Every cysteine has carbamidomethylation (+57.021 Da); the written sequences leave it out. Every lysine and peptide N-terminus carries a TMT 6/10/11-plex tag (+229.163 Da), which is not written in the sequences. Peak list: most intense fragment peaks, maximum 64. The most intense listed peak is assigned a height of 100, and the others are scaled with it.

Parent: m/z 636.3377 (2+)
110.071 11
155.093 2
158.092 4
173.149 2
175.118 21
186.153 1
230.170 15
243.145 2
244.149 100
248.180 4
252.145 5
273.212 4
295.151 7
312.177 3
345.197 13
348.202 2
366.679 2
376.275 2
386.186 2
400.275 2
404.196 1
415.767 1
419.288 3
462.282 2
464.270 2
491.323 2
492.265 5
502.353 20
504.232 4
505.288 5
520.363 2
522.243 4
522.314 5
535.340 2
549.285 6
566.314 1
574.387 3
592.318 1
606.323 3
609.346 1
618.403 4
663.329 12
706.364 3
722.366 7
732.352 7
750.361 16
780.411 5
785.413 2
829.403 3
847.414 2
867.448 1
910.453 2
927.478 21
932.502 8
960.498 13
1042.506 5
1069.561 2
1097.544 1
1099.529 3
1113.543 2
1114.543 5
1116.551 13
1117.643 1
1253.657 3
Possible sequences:
* DFGNSPLHR - secure, 99%
Monoisotopic mass: 1270.6621 Da | Precursor mass error: -1.0 ppm | Share of listed intensity explained: 48% | Cleavages seen: 8 of 8 | Source protein: Polypyrimidine tract-binding protein 2 (Ptbp2, Q91Z31) | Species: Mus musculus | Observed mass: 1270.661 Da | Residues the ladder does not order: none
Annotated peaks:
m/z 110.071: imm(H)
m/z 158.092: y1-NH3+
m/z 175.118: y1+
m/z 230.170: whole tag
m/z 295.151: y2-NH3+
m/z 312.177: y2+
m/z 345.197: b1+
m/z 348.202: int(PLH)
m/z 464.270: a2+
m/z 492.265: b2+
m/z 505.288: y4-NH3+
m/z 522.314: y4+
m/z 549.285: b3+
m/z 592.318: y5-NH3+
m/z 609.346: y5+
m/z 663.329: b4+
m/z 706.364: y6-NH3+
m/z 722.366: a5+
m/z 732.352: b5-H2O+
m/z 750.361: b5+
m/z 780.411: y7+
m/z 829.403: b6-H2O+
m/z 847.414: b6+
m/z 910.453: y8-NH3+
m/z 927.478: y8+
m/z 932.502: a7+
m/z 960.498: b7+

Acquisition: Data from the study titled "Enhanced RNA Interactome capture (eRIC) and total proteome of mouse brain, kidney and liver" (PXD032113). The sample derives from Mus musculus. The sample: strain: C57BL/6J; genotype: wild type. Proteins were subjected to digestion with trypsin. Acquisition was done on Orbitrap Fusion Lumos.